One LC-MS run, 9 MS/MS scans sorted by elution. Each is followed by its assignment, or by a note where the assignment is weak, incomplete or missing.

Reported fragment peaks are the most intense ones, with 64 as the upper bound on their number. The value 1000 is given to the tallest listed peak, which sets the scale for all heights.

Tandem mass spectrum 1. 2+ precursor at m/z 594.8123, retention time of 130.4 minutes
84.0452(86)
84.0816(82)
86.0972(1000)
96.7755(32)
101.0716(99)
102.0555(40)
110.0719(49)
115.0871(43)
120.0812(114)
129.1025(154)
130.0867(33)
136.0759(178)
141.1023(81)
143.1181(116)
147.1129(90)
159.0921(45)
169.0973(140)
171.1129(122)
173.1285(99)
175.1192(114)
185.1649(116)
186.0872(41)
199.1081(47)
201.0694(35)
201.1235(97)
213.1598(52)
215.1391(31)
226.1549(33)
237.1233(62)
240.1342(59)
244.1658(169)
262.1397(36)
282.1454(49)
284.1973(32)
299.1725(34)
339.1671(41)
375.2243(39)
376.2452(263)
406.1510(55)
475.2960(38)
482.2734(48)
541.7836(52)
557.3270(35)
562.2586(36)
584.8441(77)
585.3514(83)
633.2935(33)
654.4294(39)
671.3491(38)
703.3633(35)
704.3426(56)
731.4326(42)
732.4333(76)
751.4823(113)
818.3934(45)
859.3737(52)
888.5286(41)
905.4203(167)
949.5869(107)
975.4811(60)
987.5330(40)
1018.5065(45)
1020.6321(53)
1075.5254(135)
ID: IGLSDNDVLDK, very strong
Peak labels:
84.0452(86) n/a
84.0816(82) immonium K-NH3
86.0972(1000) immonium L/I
96.7755(32) n/a
101.0716(99) n/a
102.0555(40) n/a
110.0719(49) n/a
115.0871(43) n/a
120.0812(114) n/a
129.1025(154) y1-H2O
130.0867(33) y1-NH3
136.0759(178) n/a
141.1023(81) n/a
143.1181(116) a2
147.1129(90) y1
159.0921(45) n/a
169.0973(140) n/a
171.1129(122) b2
173.1285(99) n/a
175.1192(114) n/a
185.1649(116) n/a
186.0872(41) n/a
199.1081(47) n/a
201.0694(35) n/a
201.1235(97) n/a
213.1598(52) n/a
215.1391(31) n/a
226.1549(33) n/a
237.1233(62) n/a
240.1342(59) n/a
244.1658(169) n/a
262.1397(36) y2
282.1454(49) n/a
284.1973(32) b3
299.1725(34) n/a
339.1671(41) n/a
375.2243(39) y3
376.2452(263) n/a
406.1510(55) n/a
475.2960(38) n/a
482.2734(48) n/a
541.7836(52) n/a
557.3270(35) n/a
562.2586(36) n/a
584.8441(77) n/a
585.3514(83) n/a
633.2935(33) n/a
654.4294(39) n/a
671.3491(38) n/a
703.3633(35) y6
704.3426(56) n/a
731.4326(42) n/a
732.4333(76) n/a
751.4823(113) n/a
818.3934(45) y7
859.3737(52) n/a
888.5286(41) n/a
905.4203(167) y8
949.5869(107) n/a
975.4811(60) n/a
987.5330(40) n/a
1018.5065(45) y9
1020.6321(53) n/a
1075.5254(135) y10

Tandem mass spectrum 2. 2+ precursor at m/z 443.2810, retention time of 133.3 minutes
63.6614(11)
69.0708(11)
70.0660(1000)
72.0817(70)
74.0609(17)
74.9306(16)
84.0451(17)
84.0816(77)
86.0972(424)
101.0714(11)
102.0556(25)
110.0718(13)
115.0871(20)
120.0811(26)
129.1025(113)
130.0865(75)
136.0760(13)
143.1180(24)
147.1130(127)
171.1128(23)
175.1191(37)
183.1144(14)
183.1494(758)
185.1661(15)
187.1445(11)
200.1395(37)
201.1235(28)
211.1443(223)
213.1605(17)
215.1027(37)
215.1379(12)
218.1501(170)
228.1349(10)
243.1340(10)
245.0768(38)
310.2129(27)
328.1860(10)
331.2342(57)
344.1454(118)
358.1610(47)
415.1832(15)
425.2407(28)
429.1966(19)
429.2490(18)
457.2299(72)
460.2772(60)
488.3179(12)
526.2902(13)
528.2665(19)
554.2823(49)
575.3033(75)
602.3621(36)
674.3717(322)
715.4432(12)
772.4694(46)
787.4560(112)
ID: IGINTLVR, moderate
Peak labels:
63.6614(11) n/a
69.0708(11) n/a
70.0660(1000) n/a
72.0817(70) immonium V
74.0609(17) immonium T
74.9306(16) n/a
84.0451(17) n/a
84.0816(77) n/a
86.0972(424) immonium L/I
101.0714(11) n/a
102.0556(25) n/a
110.0718(13) n/a
115.0871(20) n/a
120.0811(26) n/a
129.1025(113) n/a
130.0865(75) n/a
136.0760(13) n/a
143.1180(24) a2
147.1130(127) n/a
171.1128(23) b2
175.1191(37) y1
183.1144(14) n/a
183.1494(758) n/a
185.1661(15) n/a
187.1445(11) n/a
200.1395(37) n/a
201.1235(28) n/a
211.1443(223) n/a
213.1605(17) n/a
215.1027(37) n/a
215.1379(12) n/a
218.1501(170) n/a
228.1349(10) n/a
243.1340(10) n/a
245.0768(38) n/a
310.2129(27) n/a
328.1860(10) n/a
331.2342(57) n/a
344.1454(118) n/a
358.1610(47) n/a
415.1832(15) n/a
425.2407(28) n/a
429.1966(19) n/a
429.2490(18) n/a
457.2299(72) n/a
460.2772(60) n/a
488.3179(12) y4
526.2902(13) n/a
528.2665(19) n/a
554.2823(49) n/a
575.3033(75) n/a
602.3621(36) y5
674.3717(322) n/a
715.4432(12) y6
772.4694(46) y7
787.4560(112) n/a

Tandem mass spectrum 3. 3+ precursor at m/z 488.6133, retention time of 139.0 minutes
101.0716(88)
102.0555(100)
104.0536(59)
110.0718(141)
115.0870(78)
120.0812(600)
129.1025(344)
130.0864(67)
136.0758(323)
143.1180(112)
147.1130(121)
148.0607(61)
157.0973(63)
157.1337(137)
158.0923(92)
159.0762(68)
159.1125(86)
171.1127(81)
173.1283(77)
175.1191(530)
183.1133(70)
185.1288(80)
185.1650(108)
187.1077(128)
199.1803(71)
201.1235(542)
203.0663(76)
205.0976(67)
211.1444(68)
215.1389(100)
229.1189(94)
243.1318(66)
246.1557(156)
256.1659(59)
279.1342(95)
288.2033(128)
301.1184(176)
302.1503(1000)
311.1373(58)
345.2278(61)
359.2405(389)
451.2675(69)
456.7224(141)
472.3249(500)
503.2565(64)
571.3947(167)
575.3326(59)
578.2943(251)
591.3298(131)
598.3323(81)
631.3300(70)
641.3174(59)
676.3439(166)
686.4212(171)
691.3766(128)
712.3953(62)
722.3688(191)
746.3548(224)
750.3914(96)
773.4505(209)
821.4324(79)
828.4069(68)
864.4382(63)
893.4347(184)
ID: K(me)YGSAGISDVLIAR, moderate
Peak labels:
101.0716(88) n/a
102.0555(100) n/a
104.0536(59) n/a
110.0718(141) n/a
115.0870(78) n/a
120.0812(600) n/a
129.1025(344) n/a
130.0864(67) n/a
136.0758(323) immonium Y
143.1180(112) n/a
147.1130(121) n/a
148.0607(61) n/a
157.0973(63) n/a
157.1337(137) n/a
158.0923(92) y1-NH3
159.0762(68) n/a
159.1125(86) n/a
171.1127(81) n/a
173.1283(77) n/a
175.1191(530) y1
183.1133(70) n/a
185.1288(80) n/a
185.1650(108) n/a
187.1077(128) n/a
199.1803(71) n/a
201.1235(542) n/a
203.0663(76) n/a
205.0976(67) n/a
211.1444(68) n/a
215.1389(100) n/a
229.1189(94) n/a
243.1318(66) n/a
246.1557(156) y2
256.1659(59) n/a
279.1342(95) n/a
288.2033(128) n/a
301.1184(176) n/a
302.1503(1000) n/a
311.1373(58) n/a
345.2278(61) n/a
359.2405(389) y3
451.2675(69) n/a
456.7224(141) n/a
472.3249(500) y4
503.2565(64) b5-H2O
571.3947(167) y5
575.3326(59) n/a
578.2943(251) b6
591.3298(131) n/a
598.3323(81) n/a
631.3300(70) n/a
641.3174(59) n/a
676.3439(166) n/a
686.4212(171) y6
691.3766(128) b7
712.3953(62) n/a
722.3688(191) n/a
746.3548(224) n/a
750.3914(96) n/a
773.4505(209) y7
821.4324(79) n/a
828.4069(68) n/a
864.4382(63) n/a
893.4347(184) b9

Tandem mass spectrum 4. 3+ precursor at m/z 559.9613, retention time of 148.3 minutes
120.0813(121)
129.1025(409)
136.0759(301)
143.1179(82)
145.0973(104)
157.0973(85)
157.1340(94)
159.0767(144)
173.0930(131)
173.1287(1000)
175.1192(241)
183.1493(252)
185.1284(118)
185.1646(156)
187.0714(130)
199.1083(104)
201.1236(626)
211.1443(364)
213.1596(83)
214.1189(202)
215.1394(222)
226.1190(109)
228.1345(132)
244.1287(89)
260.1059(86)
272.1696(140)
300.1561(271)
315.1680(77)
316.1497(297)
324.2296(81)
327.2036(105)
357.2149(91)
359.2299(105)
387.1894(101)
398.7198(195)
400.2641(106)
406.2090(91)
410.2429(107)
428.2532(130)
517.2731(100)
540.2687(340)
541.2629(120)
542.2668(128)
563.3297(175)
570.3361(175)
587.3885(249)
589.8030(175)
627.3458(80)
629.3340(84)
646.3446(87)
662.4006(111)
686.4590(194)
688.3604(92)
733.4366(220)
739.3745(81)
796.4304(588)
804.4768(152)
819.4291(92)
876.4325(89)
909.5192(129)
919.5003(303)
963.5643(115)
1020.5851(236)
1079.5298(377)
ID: unassigned

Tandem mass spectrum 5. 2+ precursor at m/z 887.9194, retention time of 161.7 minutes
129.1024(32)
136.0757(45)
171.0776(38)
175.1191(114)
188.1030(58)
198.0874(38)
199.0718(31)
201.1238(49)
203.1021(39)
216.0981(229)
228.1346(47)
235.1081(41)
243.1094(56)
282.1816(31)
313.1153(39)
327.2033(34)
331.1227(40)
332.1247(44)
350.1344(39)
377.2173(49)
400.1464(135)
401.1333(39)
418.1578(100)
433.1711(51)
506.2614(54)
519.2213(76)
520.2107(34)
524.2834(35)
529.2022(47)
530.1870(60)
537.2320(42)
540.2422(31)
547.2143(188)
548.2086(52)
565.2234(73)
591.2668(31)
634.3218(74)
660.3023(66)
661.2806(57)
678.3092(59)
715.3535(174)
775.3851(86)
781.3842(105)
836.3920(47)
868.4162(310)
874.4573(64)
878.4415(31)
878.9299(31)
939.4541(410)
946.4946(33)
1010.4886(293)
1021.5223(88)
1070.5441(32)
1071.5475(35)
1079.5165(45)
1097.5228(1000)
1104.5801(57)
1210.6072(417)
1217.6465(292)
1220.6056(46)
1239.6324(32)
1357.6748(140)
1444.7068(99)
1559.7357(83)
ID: NTDSFISAASFQETTR, very strong
Peak labels:
129.1024(32) n/a
136.0757(45) n/a
171.0776(38) n/a
175.1191(114) y1
188.1030(58) a2
198.0874(38) b2-H2O
199.0718(31) b2-NH3
201.1238(49) int IS
203.1021(39) int TT
216.0981(229) b2
228.1346(47) n/a
235.1081(41) int SF
243.1094(56) n/a
282.1816(31) n/a
313.1153(39) b3-H2O
327.2033(34) n/a
331.1227(40) b3
332.1247(44) int DSF-H2O
350.1344(39) int DSF
377.2173(49) y3
400.1464(135) b4-H2O
401.1333(39) b4-NH3
418.1578(100) b4
433.1711(51) n/a
506.2614(54) y4
519.2213(76) n/a
520.2107(34) n/a
524.2834(35) n/a
529.2022(47) n/a
530.1870(60) n/a
537.2320(42) a5
540.2422(31) n/a
547.2143(188) b5-H2O
548.2086(52) n/a
565.2234(73) b5
591.2668(31) n/a
634.3218(74) y5
660.3023(66) b6-H2O
661.2806(57) b6-NH3
678.3092(59) b6
715.3535(174) n/a
775.3851(86) n/a
781.3842(105) y6
836.3920(47) n/a
868.4162(310) y7
874.4573(64) n/a
878.4415(31) n/a
878.9299(31) n/a
939.4541(410) y8
946.4946(33) n/a
1010.4886(293) y9
1021.5223(88) n/a
1070.5441(32) n/a
1071.5475(35) n/a
1079.5165(45) y10-H2O
1097.5228(1000) y10
1104.5801(57) n/a
1210.6072(417) y11
1217.6465(292) n/a
1220.6056(46) n/a
1239.6324(32) n/a
1357.6748(140) y12
1444.7068(99) y13
1559.7357(83) y14

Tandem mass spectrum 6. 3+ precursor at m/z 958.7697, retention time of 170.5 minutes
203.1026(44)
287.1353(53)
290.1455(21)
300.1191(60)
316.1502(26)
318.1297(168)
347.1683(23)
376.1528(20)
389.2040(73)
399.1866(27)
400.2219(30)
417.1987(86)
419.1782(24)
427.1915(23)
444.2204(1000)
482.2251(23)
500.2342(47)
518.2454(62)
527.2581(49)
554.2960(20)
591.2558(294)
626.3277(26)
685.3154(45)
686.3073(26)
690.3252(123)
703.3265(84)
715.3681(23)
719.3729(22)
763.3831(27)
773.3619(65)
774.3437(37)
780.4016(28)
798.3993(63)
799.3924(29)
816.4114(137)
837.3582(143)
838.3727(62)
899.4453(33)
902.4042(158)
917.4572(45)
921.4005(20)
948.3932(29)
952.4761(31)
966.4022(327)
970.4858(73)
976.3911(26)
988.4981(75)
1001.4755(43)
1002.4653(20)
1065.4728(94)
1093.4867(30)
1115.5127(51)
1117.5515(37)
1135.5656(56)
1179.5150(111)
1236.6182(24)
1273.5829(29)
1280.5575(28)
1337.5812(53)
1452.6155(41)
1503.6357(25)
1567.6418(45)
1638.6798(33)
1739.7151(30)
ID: TTDVTGQITAFTADDGSSVE(cam)MVM(ox)PGDR, weak; else TTDVTGQITAFTADDGSSVEM(cam)VM(ox)PGDR, very weak
Localization is not certain.
Peak labels under the best match:
203.1026(44) b2
287.1353(53) int TGQ
290.1455(21) y2
300.1191(60) b3-H2O
316.1502(26) int TDV
318.1297(168) b3
347.1683(23) y3
376.1528(20) n/a
389.2040(73) a4
399.1866(27) b4-H2O
400.2219(30) int TGQI
417.1987(86) b4
419.1782(24) n/a
427.1915(23) y4-NH3
444.2204(1000) y4
482.2251(23) n/a
500.2342(47) b5-H2O
518.2454(62) b5
527.2581(49) y5-CH4SO
554.2960(20) n/a
591.2558(294) y5
626.3277(26) y6-CH4SO
685.3154(45) b7-H2O
686.3073(26) b7-NH3
690.3252(123) y6
703.3265(84) b7
715.3681(23) n/a
719.3729(22) n/a
763.3831(27) n/a
773.3619(65) n/a
774.3437(37) n/a
780.4016(28) n/a
798.3993(63) b8-H2O
799.3924(29) b8-NH3
816.4114(137) b8
837.3582(143) n/a
838.3727(62) n/a
899.4453(33) b9-H2O
902.4042(158) n/a
917.4572(45) b9
921.4005(20) n/a
948.3932(29) n/a
952.4761(31) n/a
966.4022(327) n/a
970.4858(73) b10-H2O
976.3911(26) n/a
988.4981(75) b10
1001.4755(43) n/a
1002.4653(20) n/a
1065.4728(94) n/a
1093.4867(30) n/a
1115.5127(51) n/a
1117.5515(37) b11-H2O
1135.5656(56) b11
1179.5150(111) n/a
1236.6182(24) b12
1273.5829(29) y12-CH4SO
1280.5575(28) y11
1337.5812(53) y12
1452.6155(41) y13
1503.6357(25) y14-CH4SO
1567.6418(45) y14
1638.6798(33) y15
1739.7151(30) y16

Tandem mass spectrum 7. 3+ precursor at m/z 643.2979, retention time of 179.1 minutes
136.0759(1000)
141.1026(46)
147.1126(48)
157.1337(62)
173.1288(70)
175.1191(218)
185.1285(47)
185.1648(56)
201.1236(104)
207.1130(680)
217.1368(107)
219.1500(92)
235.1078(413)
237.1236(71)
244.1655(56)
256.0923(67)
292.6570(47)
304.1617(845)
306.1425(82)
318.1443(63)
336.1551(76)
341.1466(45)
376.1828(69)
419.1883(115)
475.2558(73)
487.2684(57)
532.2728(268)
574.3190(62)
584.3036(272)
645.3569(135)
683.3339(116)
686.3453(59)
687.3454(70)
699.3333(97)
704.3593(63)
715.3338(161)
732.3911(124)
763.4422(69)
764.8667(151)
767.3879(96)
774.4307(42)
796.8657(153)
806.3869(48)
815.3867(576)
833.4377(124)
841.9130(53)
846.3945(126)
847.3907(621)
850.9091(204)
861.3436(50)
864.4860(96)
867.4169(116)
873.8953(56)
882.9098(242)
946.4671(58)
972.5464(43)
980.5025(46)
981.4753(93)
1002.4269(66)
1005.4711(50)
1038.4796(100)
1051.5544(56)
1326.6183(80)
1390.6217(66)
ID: YATYAM(ox)LAGDTSILDER plus a sodium ion in place of a proton (+21.982 Da), site not determined, strong
Peak labels:
136.0759(1000) immonium Y
141.1026(46) n/a
147.1126(48) n/a
157.1337(62) int LA-CO
173.1288(70) int SI-CO
175.1191(218) y1
185.1285(47) int LA
185.1648(56) n/a
201.1236(104) int SI
207.1130(680) a2
217.1368(107) n/a
219.1500(92) n/a
235.1078(413) b2
237.1236(71) n/a
244.1655(56) n/a
256.0923(67) n/a
292.6570(47) n/a
304.1617(845) y2
306.1425(82) n/a
318.1443(63) b3-H2O
336.1551(76) b3
341.1466(45) n/a
376.1828(69) n/a
419.1883(115) y3
475.2558(73) n/a
487.2684(57) n/a
532.2728(268) y4
574.3190(62) n/a
584.3036(272) n/a
645.3569(135) y5
683.3339(116) y13-CH4SO^2+
686.3453(59) n/a
687.3454(70) n/a
699.3333(97) n/a
704.3593(63) n/a
715.3338(161) y13^2+
732.3911(124) y6
763.4422(69) n/a
764.8667(151) y14-CH4SO^2+
767.3879(96) n/a
774.4307(42) n/a
796.8657(153) y14^2+
806.3869(48) n/a
815.3867(576) y15-CH4SO^2+
833.4377(124) y7
841.9130(53) n/a
846.3945(126) n/a
847.3907(621) y15^2+
850.9091(204) y16-CH4SO^2+
861.3436(50) n/a
864.4860(96) n/a
867.4169(116) n/a
873.8953(56) y16-H2O^2+
882.9098(242) y16^2+
946.4671(58) n/a
972.5464(43) n/a
980.5025(46) n/a
981.4753(93) n/a
1002.4269(66) n/a
1005.4711(50) n/a
1038.4796(100) n/a
1051.5544(56) n/a
1326.6183(80) n/a
1390.6217(66) n/a

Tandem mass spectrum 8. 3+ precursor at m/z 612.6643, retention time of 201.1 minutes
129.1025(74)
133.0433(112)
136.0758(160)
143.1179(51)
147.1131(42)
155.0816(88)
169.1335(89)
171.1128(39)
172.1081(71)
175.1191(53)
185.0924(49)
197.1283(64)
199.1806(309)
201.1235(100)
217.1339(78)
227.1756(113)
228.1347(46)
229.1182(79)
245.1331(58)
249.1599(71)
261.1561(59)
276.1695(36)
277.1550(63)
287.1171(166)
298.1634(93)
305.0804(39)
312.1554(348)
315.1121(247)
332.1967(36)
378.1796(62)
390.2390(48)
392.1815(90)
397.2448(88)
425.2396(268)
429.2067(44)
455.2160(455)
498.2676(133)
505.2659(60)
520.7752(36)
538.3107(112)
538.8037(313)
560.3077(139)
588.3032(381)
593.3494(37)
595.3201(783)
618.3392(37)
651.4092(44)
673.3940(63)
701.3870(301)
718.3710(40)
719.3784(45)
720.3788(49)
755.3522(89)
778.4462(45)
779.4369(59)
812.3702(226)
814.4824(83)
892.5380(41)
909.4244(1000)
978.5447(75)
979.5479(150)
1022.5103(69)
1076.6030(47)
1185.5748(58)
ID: LIPVDLYLPGC(cam)PPRPE, very strong
Peak labels:
129.1025(74) n/a
133.0433(112) immonium C(cam)
136.0758(160) immonium Y
143.1179(51) n/a
147.1131(42) n/a
155.0816(88) int PG
169.1335(89) int PV-CO
171.1128(39) n/a
172.1081(71) n/a
175.1191(53) n/a
185.0924(49) n/a
197.1283(64) int PV
199.1806(309) a2
201.1235(100) int DL-CO
217.1339(78) n/a
227.1756(113) b2
228.1347(46) n/a
229.1182(79) int DL
245.1331(58) n/a
249.1599(71) int LY-CO
261.1561(59) n/a
276.1695(36) n/a
277.1550(63) int LY
287.1171(166) n/a
298.1634(93) y5^2+
305.0804(39) n/a
312.1554(348) int PVD
315.1121(247) int PGC(cam)
332.1967(36) n/a
378.1796(62) y6^2+
390.2390(48) int LYL
392.1815(90) int DLY
397.2448(88) n/a
425.2396(268) int IPVD
429.2067(44) n/a
455.2160(455) y8^2+
498.2676(133) y4
505.2659(60) int DLYL
520.7752(36) n/a
538.3107(112) n/a
538.8037(313) n/a
560.3077(139) n/a
588.3032(381) int PVDLY
593.3494(37) n/a
595.3201(783) y5
618.3392(37) n/a
651.4092(44) b6
673.3940(63) n/a
701.3870(301) int PVDLYL
718.3710(40) n/a
719.3784(45) n/a
720.3788(49) n/a
755.3522(89) y6
778.4462(45) n/a
779.4369(59) n/a
812.3702(226) y7
814.4824(83) n/a
892.5380(41) n/a
909.4244(1000) y8
978.5447(75) n/a
979.5479(150) n/a
1022.5103(69) y9
1076.6030(47) n/a
1185.5748(58) y10

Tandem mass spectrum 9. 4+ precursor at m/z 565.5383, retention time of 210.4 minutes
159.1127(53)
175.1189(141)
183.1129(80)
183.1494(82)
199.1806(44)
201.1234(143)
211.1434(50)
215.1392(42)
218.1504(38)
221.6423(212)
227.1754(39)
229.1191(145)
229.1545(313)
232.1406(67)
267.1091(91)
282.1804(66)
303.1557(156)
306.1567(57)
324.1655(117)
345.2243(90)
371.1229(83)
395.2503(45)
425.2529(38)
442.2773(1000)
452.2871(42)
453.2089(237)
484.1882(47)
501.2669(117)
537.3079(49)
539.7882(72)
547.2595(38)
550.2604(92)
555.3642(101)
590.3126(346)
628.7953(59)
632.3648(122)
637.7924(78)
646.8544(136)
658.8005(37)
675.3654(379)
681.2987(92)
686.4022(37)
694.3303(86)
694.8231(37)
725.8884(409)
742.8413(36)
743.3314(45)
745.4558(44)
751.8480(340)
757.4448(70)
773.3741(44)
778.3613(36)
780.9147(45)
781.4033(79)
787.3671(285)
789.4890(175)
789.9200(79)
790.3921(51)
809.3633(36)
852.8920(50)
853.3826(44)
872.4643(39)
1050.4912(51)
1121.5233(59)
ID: not identified

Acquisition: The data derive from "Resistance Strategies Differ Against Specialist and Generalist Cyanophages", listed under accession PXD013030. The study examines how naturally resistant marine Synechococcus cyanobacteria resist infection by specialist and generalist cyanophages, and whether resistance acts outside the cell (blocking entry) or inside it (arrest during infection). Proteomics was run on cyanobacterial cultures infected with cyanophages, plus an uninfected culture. Experimental condition: organism: Synechococcus; treatment: cyanophage infection. The peptides come from proteins digested with trypsin. Acquisition: HCD on Q Exactive.